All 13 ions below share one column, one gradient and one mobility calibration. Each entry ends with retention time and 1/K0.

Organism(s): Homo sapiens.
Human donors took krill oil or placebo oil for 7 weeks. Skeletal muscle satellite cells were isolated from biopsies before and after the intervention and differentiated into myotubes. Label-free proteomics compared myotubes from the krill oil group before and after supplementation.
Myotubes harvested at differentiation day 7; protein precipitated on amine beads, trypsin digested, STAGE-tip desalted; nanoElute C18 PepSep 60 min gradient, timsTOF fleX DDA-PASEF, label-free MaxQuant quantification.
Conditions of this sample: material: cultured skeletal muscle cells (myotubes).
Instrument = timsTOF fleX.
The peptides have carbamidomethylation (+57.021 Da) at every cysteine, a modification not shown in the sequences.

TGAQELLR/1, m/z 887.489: 14.8 min, 1/K0 1.257
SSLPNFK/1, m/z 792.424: 16.7 min, 1/K0 1.179
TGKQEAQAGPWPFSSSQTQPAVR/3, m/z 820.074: 26.0 min, 1/K0 0.873
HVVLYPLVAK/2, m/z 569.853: 24.9 min, 1/K0 0.865
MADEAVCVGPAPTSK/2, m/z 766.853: 18.3 min, 1/K0 0.924
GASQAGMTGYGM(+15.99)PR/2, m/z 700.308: 11.7 min, 1/K0 0.869
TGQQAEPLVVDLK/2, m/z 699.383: 27.4 min, 1/K0 0.904
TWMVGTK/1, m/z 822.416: 17.1 min, 1/K0 1.207
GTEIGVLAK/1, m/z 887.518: 18.0 min, 1/K0 1.256
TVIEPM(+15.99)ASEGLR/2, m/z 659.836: 18.9 min, 1/K0 0.865
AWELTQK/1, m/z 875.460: 16.4 min, 1/K0 1.239
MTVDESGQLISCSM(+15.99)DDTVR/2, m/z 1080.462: 26.3 min, 1/K0 1.093
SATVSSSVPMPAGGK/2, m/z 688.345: 18.2 min, 1/K0 0.868